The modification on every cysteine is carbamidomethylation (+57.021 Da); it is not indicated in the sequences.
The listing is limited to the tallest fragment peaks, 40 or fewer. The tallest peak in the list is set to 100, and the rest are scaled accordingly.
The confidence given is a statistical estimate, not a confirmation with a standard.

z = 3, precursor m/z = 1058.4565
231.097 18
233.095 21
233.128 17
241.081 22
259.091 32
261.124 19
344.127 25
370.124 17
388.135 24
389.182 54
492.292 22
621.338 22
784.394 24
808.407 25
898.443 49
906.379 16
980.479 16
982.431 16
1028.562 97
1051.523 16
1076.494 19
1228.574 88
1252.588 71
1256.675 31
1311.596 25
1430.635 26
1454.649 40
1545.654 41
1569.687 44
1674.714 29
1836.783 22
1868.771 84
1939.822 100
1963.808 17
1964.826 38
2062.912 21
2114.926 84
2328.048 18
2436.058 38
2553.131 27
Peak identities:
* 492.29 = y4
* 621.34 = y5 +E
* 784.39 = y6 +Y
* 898.44 = y7 +N
* 1228.57 = y10 +GCI
* 233.10 = b2 +MT
* 344.13 = b3-H2O
* 370.12 = internal EEE-H2O
* 388.14 = internal EEE
Ranked matches:
* MTEEEVEM(+15.99)LVAGHEDS(+27.99)NGCINYEAFVR (30%)

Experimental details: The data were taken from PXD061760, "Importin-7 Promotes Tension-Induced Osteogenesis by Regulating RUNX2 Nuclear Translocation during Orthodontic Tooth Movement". Sample from Rattus norvegicus. The sample: material: bone marrow mesenchymal stem cells (lysate); pull-down: IgG control; extract: immunoprecipitate. The peptides result from digestion with trypsin. Run on Q Exactive. These are deconvoluted peaks, so an ion of higher charge, the precursor included, can appear at its 1+ m/z.